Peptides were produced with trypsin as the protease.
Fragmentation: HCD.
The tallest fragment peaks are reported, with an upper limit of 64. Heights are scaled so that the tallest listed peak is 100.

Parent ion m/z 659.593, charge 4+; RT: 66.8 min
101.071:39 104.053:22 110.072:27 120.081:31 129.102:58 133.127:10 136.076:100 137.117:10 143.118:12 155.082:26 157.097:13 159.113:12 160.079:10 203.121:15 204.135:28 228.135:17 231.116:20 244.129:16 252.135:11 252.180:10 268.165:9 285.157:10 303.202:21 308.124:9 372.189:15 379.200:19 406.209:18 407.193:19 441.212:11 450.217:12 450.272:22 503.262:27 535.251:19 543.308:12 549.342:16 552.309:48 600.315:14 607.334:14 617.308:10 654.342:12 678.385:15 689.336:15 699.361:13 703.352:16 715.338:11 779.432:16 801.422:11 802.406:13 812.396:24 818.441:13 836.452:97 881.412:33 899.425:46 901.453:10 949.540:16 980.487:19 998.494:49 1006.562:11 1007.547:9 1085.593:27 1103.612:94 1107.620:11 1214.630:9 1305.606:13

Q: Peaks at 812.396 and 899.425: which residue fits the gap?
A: Gap: 87.029 | Match: serine (S) | Residue mass: 87.032

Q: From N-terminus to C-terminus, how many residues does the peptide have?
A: Residue count: 26.

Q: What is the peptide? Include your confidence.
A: KYGGPPPDSVYSGVQPGIGTEVFVGK (high)

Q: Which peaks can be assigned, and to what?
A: 204.135 is y_2; 303.202 is y_3; 450.272 is y_4; 549.342 is y_5; 678.385 is y_6; 779.432 is y_7; 836.452 is y_8; 949.540 is y_9; 1006.562 is y_10; 1103.612 is y_11; 552.309 is y_11^2; 406.209 is b_4; 503.262 is b_5; 252.135 is b_5^2; 600.315 is b_6; 812.396 is b_8; 899.425 is b_9; 450.217 is b_9^2; 998.494 is b_10; 1305.606 is b_13; 129.102 is y_1-18; 818.441 is y_8-18; 1085.593 is y_11-18; 543.308 is y_11-18^2; 607.334 is y_12-18^2; 881.412 is b_9-18; 441.212 is b_9-18^2; 980.487 is b_10-18; 155.082 is int. GP; 157.097 is int. GV; 228.135 is int. VQ; 244.129 is int. SGV; 268.165 is int. PGI; 285.157 is int. GVQ; 308.124 is int. YSG; 372.189 is int. SGVQ; 407.193 is int. PPPD; 101.071 is imm Q; 120.081 is imm F; 136.076 is imm Y